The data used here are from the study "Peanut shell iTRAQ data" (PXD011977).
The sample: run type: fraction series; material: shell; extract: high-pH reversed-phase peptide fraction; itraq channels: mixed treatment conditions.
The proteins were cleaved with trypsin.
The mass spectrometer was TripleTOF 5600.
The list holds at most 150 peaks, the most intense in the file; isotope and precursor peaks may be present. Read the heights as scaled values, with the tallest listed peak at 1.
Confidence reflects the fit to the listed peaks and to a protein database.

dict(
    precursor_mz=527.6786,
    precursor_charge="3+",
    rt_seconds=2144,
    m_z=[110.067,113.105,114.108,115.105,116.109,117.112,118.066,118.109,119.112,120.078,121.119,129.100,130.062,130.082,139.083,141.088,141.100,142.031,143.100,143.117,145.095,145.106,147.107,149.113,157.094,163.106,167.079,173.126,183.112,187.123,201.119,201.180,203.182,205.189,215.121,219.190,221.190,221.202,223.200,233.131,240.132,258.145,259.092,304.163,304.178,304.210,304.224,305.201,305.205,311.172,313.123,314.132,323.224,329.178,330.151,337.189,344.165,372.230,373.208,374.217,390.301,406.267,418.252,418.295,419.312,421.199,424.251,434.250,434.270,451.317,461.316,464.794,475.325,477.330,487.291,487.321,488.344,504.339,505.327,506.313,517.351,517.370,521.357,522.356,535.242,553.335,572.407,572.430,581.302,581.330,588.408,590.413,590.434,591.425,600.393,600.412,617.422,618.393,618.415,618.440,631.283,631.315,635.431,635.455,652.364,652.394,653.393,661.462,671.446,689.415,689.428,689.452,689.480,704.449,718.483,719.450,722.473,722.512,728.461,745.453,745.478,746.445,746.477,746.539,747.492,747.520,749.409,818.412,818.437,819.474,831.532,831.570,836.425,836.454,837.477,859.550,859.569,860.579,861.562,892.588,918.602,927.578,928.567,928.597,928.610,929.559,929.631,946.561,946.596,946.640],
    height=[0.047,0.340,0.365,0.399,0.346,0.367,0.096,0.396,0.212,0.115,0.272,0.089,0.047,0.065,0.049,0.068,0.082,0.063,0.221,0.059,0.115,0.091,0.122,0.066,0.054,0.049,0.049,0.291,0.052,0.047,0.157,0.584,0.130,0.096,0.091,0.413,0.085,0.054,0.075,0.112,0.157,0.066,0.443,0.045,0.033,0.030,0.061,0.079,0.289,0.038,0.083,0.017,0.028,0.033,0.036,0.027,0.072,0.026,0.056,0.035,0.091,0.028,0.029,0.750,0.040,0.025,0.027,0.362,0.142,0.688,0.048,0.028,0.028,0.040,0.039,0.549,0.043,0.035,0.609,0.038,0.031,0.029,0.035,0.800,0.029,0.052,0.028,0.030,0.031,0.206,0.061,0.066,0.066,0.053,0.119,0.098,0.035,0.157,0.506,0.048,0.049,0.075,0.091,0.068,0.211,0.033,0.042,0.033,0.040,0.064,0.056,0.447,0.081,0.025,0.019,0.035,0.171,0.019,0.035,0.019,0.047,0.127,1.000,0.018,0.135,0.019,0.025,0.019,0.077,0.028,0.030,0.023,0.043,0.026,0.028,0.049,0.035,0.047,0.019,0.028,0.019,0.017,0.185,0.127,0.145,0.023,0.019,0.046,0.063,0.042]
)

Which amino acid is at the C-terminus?
Residue: lysine (K).

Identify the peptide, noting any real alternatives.
* [+304.2054]-ISLAGLSLAK[+304.2054] | 0.99

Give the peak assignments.
b5: 746.48
y2: 522.36
b1: 418.30
y1: 451.32
b2: 505.33
b2-H2O: 487.32
b3: 618.42
b4: 689.45
reporter ion: 115.11
reporter ion: 118.11
reporter ion: 117.11
reporter ion: 114.11
reporter ion: 116.11
reporter ion: 113.11
reporter ion: 121.12
reporter ion: 119.11
b7-H2O: 928.57
y4: 722.47
internal-GLS-H2O: 240.13
b3-H2O: 600.39
a1: 390.30
y3: 635.43
internal-GLS: 258.15
a3: 590.41
b7: 946.60
b6: 859.55
b4-H2O: 671.45
a2: 477.33
b5-H2O: 728.46
y6: 892.59
y4-H2O: 704.45
a5: 718.48